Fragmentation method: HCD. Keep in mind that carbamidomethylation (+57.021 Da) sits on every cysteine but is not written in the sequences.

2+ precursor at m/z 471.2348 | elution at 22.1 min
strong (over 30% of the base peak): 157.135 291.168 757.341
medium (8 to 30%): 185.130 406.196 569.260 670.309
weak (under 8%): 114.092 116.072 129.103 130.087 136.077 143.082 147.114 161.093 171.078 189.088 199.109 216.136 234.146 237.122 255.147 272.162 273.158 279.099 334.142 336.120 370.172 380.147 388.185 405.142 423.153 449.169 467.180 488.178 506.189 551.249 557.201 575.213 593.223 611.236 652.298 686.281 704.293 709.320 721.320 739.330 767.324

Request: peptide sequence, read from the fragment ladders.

Given a precursor m/z of 471.2348 and a charge of 2+, the neutral mass equals 940.455 Da.

Beginning at water plus a proton (19.018), read the y ions from the C-terminus:
y1 147.114: +128.096 = K
y2 234.146: +87.032 = S
y3 291.168: +57.022 = G
y4 406.196: +115.028 = D
y5 569.260: +163.064 = Y
y6 670.309: +101.049 = T
y7 757.341: +87.032 = S
Last y ion to MH+: 184.12 = tentatively A + L/I, order unknown

For the b series, read from the N-terminus and start from a proton (1.007):
b2 185.130: +184.123 = tentatively A + L/I, order unknown
b3 272.162: +87.032 = S

The steps fix (184.123 Da)STYDGSK, where a mass stands for residues that they leave open.

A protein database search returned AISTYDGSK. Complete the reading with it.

Gap 184.123 -> AI (184.121)
Peptide mass: 940.450 Da (calculated).

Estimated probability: 0.99
Fragment ions:
157.135 → a2
757.341 → y7
291.168 → y3
185.130 → b2
569.260 → y5
406.196 → y4
670.309 → y6
739.330 → y7-H2O
136.077 → Y immonium
129.103 → y1-H2O
147.114 → y1
234.146 → y2
273.158 → y3-H2O
130.087 → y1-NH3
279.099 → YD internal
189.088 → ST internal
388.185 → y4-H2O
551.249 → y5-H2O
216.136 → y2-H2O
336.120 → YDG internal
370.172 → y7-H2O^2+
161.093 → ST-CO internal
467.180 → STYD internal
171.078 → ST-H2O internal
652.298 → y6-H2O
272.162 → b3
423.153 → YDGS internal
380.147 → TYD internal